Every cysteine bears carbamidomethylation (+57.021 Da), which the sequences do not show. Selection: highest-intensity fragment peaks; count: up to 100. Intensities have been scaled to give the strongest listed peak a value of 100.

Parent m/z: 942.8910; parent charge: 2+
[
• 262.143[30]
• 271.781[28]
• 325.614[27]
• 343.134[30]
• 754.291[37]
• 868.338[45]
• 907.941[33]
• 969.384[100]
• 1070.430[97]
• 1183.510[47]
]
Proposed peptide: ETNNNELTTNSNMCDK - fairly high
Modifications: only the fixed ones; Chemical formula: C71H117N23O33S2; Calculated monoisotopic mass: 1883.7626 Da; Mass error: +2.6 ppm; Backbone bonds with an ion: 6 of 15; Measured neutral mass: 1883.767 Da; Residues whose order the peaks leave open: E1-E6, S11-C14, D15-K16
Annotated peaks:
262.143 y2
754.291 y6
868.338 y7
969.384 y8
1070.430 y9
1183.510 y10

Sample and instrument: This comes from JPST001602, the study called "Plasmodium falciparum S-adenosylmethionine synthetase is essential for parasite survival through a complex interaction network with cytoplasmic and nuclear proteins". Sample conditions: organism: Plasmodium falciparum; strain: NF54; extract: streptavidin pull-down of biotinylated proteins; method: nanoLC-MS/MS Orbitrap Exploris 480 DDA positive mode. Peptides were produced with trypsin as the protease. Note that fragmentation was by HCD.